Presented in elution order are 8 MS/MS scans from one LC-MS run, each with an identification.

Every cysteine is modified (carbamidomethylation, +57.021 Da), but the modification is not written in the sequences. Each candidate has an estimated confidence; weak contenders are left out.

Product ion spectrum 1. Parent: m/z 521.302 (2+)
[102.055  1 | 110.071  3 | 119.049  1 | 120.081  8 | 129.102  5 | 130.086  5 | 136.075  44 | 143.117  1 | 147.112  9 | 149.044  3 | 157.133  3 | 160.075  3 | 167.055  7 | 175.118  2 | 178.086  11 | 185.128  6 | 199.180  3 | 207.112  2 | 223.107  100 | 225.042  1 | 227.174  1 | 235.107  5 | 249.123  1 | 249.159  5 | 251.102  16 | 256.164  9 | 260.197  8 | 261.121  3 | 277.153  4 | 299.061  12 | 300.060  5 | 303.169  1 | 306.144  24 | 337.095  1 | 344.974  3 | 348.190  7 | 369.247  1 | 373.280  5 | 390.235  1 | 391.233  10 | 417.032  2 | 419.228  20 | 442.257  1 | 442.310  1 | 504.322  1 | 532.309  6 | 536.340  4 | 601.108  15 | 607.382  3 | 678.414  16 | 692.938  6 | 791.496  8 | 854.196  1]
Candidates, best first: {"SYIAAYLIK": 0.99}
Elemental formula: C51H80N10O13
Intensity explained: 73%
Protein match: DEAD box helicase DbpA/CsdA RNA-binding domain-containing protein (HMPREF9195_01777, A0AA87NLF7)
Fragment ions: y1+ at 147.112; y2+ at 260.197; y3+ at 373.280; y4+ at 536.340; y5+ at 607.382; y6+ at 678.414; y7+ at 791.496; b2+ at 251.102; y1-H2O+ at 129.102; y1-NH3+ at 130.086; a2+ at 223.107; internal IA-CO at 157.133; internal IA at 185.128; internal LI-CO at 199.180; internal AY-CO at 207.112; internal LI at 227.174; internal AY at 235.107; internal YI-CO at 249.159; internal IAA at 256.164; internal YI at 277.153; internal AAY at 306.144; internal YIA at 348.190; internal YLI at 390.235; internal YIAA at 419.228; immonium Y at 136.075

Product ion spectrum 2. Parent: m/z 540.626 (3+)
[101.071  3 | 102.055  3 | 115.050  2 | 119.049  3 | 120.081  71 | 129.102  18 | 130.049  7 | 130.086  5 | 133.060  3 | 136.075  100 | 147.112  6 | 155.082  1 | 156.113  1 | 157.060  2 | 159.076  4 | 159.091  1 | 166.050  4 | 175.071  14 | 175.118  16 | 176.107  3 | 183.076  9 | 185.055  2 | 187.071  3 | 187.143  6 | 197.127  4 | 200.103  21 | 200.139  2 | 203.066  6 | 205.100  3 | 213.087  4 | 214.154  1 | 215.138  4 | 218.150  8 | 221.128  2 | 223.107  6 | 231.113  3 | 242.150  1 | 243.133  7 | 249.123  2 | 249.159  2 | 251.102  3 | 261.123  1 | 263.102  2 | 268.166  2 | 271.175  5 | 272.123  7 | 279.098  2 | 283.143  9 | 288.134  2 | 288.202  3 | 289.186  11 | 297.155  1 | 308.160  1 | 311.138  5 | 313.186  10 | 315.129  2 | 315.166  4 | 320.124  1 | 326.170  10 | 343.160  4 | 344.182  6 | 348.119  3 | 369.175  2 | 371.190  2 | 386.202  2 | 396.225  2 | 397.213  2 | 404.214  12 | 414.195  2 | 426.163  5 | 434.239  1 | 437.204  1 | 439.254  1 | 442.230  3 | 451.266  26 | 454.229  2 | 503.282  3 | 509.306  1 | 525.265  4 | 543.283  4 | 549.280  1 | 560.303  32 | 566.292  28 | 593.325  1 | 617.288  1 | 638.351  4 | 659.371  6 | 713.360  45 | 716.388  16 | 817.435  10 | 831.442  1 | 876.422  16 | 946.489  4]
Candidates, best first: {"AQLETIFTGVGVDAAK": 0.99}
Elemental formula: C72H118N18O24
Intensity explained: 43%
Protein match: pyridoxal kinase (HMPREF9195_00543, A0AA87THB8)
Fragment ions: y1+ at 147.112; y2+ at 218.150; y3+ at 289.186; y4+ at 404.214; y5+ at 503.282; y6+ at 560.303; y7+ at 659.371; y8+ at 716.388; y9+ at 817.435; b2+ at 200.103; b3+ at 313.186; b4+ at 442.230; y1-H2O+ at 129.102; y1-NH3+ at 130.086; y2-H2O+ at 200.139; y3-H2O+ at 271.175; y4-H2O+ at 386.202; y10-H2O+ at 946.489; b2-NH3+ at 183.076; b5-H2O+ at 525.265; b6-H2O+ at 638.351; internal GVD at 272.123; internal TGVG at 315.166; internal LET-H2O at 326.170; internal GVDA at 343.160; internal LET at 344.182; internal QLE at 371.190; immonium Q at 101.071; immonium E at 102.055; immonium F at 120.081
Likely co-fragmented peptide: DSYFDYLR [z=2] - y1+ at 175.118; b2+ at 203.066; y2+ at 288.202; y3+ at 451.266; y4+ at 566.292; y5+ at 713.360; y6+ at 876.422

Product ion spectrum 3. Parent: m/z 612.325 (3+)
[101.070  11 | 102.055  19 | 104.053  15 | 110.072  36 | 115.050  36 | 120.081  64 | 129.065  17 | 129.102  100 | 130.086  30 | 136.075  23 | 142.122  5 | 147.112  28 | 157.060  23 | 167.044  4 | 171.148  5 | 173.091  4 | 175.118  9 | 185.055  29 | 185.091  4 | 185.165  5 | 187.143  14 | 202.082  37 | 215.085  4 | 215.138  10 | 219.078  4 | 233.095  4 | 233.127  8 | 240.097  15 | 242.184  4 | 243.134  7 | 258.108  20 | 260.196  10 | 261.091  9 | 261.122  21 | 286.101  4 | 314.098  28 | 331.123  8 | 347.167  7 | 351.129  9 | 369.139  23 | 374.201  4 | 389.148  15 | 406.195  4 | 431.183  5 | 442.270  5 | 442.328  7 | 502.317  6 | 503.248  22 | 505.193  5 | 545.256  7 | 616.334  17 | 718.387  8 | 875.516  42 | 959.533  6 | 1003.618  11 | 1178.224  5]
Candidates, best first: {"SNEMEQIKPYIELLK": 0.99}
Elemental formula: C82H135N19O26S
Intensity explained: 54%
Protein match: AAA+ ATPase domain-containing protein (HMPREF9195_00777, A0AA87TGV9)
Fragment ions: y1+ at 147.112; y2+ at 260.196; y3++ at 187.143; y4+ at 502.317; y7+ at 875.516; y8+ at 1003.618; b2+ at 202.082; b3+ at 331.123; y1-H2O+ at 129.102; y1-NH3+ at 130.086; y2-H2O+ at 242.184; b2-NH3+ at 185.055; b3-NH3+ at 314.098; internal MEQ at 389.148; internal YIE at 406.195; internal PYIE at 503.248; internal PYIEL at 616.334; immonium Q at 101.070; immonium E at 102.055; immonium M at 104.053; immonium Y at 136.075

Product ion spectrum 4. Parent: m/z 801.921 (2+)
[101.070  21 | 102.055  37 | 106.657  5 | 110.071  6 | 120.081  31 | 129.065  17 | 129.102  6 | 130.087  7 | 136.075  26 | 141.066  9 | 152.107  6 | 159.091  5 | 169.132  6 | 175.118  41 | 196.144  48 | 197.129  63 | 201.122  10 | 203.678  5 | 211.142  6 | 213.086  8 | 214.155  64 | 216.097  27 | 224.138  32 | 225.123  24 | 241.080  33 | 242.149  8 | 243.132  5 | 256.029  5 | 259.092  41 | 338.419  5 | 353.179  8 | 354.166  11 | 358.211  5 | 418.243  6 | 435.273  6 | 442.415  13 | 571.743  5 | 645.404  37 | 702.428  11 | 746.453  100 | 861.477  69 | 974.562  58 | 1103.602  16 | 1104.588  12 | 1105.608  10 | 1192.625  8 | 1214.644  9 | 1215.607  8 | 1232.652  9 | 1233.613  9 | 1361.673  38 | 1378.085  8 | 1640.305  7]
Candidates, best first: {"QLEEELDTPLFIR": 0.99}
Elemental formula: C72H115N17O24
Intensity explained: 68%
Protein match: HTH lysR-type domain-containing protein (HMPREF9195_01664, A0AA87NSH3)
Fragment ions: y1+ at 175.118; y3+ at 435.273; y5+ at 645.404; y6+ at 746.453; y7+ at 861.477; y8+ at 974.562; y9+ at 1103.602; y10+ at 1232.652; y11+ at 1361.673; b2+ at 242.149; y3-NH3+ at 418.243; y10-H2O+ at 1214.644; y10-NH3+ at 1215.607; b2-H2O+ at 224.138; b2-NH3+ at 225.123; b3-H2O+ at 353.179; b3-NH3+ at 354.166; a1+ at 101.070; a2+ at 214.155; internal PL at 211.142; internal EE-H2O at 241.080; internal LE at 243.132; internal EE at 259.092; internal PLF at 358.211; immonium E at 102.055; immonium F at 120.081

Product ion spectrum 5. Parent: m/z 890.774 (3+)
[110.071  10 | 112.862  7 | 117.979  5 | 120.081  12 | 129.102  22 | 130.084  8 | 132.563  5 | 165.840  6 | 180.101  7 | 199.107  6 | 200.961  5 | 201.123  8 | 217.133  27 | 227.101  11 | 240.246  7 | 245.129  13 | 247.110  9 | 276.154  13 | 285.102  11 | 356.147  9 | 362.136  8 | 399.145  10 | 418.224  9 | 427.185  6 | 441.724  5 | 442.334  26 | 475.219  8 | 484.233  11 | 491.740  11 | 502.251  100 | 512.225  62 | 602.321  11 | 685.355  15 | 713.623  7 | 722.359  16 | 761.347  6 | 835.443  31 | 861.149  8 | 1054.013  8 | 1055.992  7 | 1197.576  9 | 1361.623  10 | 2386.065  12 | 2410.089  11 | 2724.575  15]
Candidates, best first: {"M[+15.9949]HNIPLIM[+15.9949]VDIPFSNTVDVPEEK": 0.90}
Elemental formula: C118H188N28O38S2
Intensity explained: 71%
Protein match: (R)-2-hydroxyglutaryl-CoA dehydratase subunit alpha (HMPREF9195_01436, A0AA87TGD5)
Fragment ions: y2+ at 276.154; y4+ at 502.251; y12+ at 1361.623; b2+ at 285.102; b3+ at 399.145; b4+ at 512.225; b6+ at 722.359; b7+ at 835.443; b7++ at 418.224; b8++ at 491.740; y1-H2O+ at 129.102; y1-NH3+ at 130.084; y4-H2O+ at 484.233; internal PE-CO at 199.107; internal TV at 201.123; internal PF-CO at 217.133; internal PE at 227.101; internal PF at 245.129; internal M[+15.9949]V at 247.110; internal M[+15.9949]VD at 362.136; internal IM[+15.9949]VD at 475.219; internal PLIM[+15.9949]VD at 685.355; immonium H at 110.071; immonium F at 120.081

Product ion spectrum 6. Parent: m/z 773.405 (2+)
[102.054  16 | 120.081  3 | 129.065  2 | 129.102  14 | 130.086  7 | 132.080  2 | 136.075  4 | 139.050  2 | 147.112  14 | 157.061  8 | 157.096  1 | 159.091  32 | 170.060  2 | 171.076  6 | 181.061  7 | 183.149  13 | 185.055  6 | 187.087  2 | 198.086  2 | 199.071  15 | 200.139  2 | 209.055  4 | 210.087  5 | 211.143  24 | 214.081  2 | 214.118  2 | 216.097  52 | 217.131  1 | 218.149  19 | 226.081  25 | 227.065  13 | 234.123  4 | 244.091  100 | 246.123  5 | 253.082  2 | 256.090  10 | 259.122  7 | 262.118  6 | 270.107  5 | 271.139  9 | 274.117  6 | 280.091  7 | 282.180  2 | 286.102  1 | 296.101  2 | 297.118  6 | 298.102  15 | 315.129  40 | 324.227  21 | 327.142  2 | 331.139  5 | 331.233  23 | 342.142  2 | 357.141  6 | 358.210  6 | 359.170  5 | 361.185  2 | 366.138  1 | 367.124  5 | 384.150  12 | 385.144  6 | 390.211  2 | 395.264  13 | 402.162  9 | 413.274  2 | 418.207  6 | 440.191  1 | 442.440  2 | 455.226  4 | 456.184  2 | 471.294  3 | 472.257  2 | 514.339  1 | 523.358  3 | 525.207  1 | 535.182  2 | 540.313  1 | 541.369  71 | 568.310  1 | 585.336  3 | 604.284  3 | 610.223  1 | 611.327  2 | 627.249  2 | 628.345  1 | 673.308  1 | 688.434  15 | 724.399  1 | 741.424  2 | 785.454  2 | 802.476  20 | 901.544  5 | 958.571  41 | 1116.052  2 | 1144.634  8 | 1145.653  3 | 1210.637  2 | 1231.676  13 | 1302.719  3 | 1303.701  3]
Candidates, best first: {"NEASWGVNFPLLAK": 0.99}
Elemental formula: C72H108N18O20
Intensity explained: 81%
Protein match: Major surface protein (HMPREF9195_00983, A0AA87NTL4)
Fragment ions: y1+ at 147.112; y2+ at 218.149; y3+ at 331.233; y5+ at 541.369; y6+ at 688.434; y7+ at 802.476; y8+ at 901.544; y9+ at 958.571; y10+ at 1144.634; y11+ at 1231.676; y12+ at 1302.719; b2+ at 244.091; b3+ at 315.129; b4+ at 402.162; y1-H2O+ at 129.102; y1-NH3+ at 130.086; y2-H2O+ at 200.139; y7-NH3+ at 785.454; b2-H2O+ at 226.081; b2-NH3+ at 227.065; b3-H2O+ at 297.118; b3-NH3+ at 298.102; b4-H2O+ at 384.150; b6-H2O+ at 627.249; a2+ at 216.097; internal GV at 157.096; internal PL-CO at 183.149; internal PL at 211.143; internal VN at 214.118; internal NF-CO at 234.123; internal SW-CO at 246.123; internal NF at 262.118; internal GVN at 271.139; internal SW at 274.117; internal PLL at 324.227; internal SWG at 331.139; internal FPL at 358.210; internal NFP at 359.170; internal VNF at 361.185; internal PLLA at 395.264; internal GVNF at 418.207; internal FPLL at 471.294; internal NFPL at 472.257; immonium E at 102.054; immonium F at 120.081; immonium W at 159.091

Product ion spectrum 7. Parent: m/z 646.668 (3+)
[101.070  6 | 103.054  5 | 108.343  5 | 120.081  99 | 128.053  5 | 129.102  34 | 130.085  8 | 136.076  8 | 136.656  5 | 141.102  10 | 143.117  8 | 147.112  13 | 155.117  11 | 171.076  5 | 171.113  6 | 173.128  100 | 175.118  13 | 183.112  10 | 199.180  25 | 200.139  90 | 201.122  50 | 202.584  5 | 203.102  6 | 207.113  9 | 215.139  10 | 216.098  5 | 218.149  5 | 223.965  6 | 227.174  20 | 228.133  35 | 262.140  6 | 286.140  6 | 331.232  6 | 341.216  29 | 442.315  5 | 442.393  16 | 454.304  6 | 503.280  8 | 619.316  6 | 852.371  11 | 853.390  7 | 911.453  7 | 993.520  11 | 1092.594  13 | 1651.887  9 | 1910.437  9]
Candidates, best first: {"NILIITDGVFSM[+15.9949]DGDIAK": 0.90}
Elemental formula: C85H140N20O29S
Intensity explained: 59%
Protein match: 8-amino-7-ketopelargonate synthase (HMPREF9195_00876, A0AA87NRD8)
Fragment ions: y1+ at 147.112; y2+ at 218.149; y3+ at 331.232; y5+ at 503.280; y8+ at 852.371; b2+ at 228.133; b3+ at 341.216; b4+ at 454.304; y1-H2O+ at 129.102; y1-NH3+ at 130.085; y2-NH3+ at 201.122; a2+ at 200.139; internal IL-CO at 199.180; internal IT at 215.139; internal IL at 227.174; internal GDI at 286.140; immonium F at 120.081

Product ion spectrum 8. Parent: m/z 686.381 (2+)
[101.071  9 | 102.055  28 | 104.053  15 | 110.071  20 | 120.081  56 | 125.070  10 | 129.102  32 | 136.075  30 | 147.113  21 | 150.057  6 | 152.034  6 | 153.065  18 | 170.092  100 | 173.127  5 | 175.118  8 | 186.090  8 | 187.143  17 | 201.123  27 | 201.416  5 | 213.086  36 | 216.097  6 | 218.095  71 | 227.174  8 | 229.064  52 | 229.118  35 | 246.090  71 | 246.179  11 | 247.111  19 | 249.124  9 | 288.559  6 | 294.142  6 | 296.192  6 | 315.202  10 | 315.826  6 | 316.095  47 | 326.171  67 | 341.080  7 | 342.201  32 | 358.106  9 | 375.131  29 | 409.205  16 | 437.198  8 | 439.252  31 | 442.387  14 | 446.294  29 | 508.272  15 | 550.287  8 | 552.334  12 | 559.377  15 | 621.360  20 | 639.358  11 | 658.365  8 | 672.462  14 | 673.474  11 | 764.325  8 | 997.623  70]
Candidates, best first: {"NMEPDILLSIVK": 0.99}
Elemental formula: C61H106N14O19S
Intensity explained: 49%
Protein match: WecB/TagA/CpsF family glycosyl transferase (HMPREF9195_00597, A0AA87NUQ0)
Fragment ions: y1+ at 147.113; y2+ at 246.179; y4+ at 446.294; y5+ at 559.377; y6+ at 672.462; y9+ at 997.623; b2+ at 246.090; b3+ at 375.131; y1-H2O+ at 129.102; b2-NH3+ at 229.064; b3-NH3+ at 358.106; a2+ at 218.095; internal PDI at 326.171; internal DIL at 342.201; internal PDIL at 439.252; internal PDILL at 552.334; immonium E at 102.055; immonium M at 104.053

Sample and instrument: The sample: material: cell pellet. The enzyme used for digestion was trypsin. Acquisition instrument: Q Exactive.